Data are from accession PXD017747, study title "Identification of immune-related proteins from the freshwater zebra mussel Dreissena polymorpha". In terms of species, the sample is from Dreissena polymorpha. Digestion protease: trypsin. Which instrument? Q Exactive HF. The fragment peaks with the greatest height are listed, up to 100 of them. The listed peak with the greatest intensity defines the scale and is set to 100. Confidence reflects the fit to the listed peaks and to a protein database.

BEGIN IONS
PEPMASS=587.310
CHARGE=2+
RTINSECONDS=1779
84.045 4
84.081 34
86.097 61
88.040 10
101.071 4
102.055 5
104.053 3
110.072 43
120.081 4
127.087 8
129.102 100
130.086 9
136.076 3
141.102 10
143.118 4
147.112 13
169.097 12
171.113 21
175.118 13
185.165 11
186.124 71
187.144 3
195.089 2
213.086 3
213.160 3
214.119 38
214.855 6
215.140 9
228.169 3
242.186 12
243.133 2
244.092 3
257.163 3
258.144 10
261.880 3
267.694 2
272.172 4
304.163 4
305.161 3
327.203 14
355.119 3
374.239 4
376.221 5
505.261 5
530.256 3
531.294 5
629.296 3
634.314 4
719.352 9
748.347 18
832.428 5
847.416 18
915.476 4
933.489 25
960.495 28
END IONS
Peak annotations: y1 +K = 147.112, y4 +GTA = 376.221, y5 +E = 505.261, y7 +NE = 748.347, y8 +V = 847.416, y9 +L = 960.495, b2 +NV = 214.119, b3 +L = 327.203, y1-H2O = 129.102, y1-NH3 = 130.086, a2 = 186.124, internal VL-CO = 185.165, internal VL = 213.160, internal NE = 244.092, Imm-E-H2O = 84.045, Imm-K-NH3 = 84.081, Imm-L/I = 86.097, Imm-E = 102.055
Best candidate: NVLVNEEGTAK
Certainty: 99%
Alternative assignments: none
Formula: C49H84N14O19
Bond coverage: 6 of 10
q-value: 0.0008
Protein's organism: Dreissena polymorpha
Order not shown by the fragments: N1-V2, N5-E6, G8-A10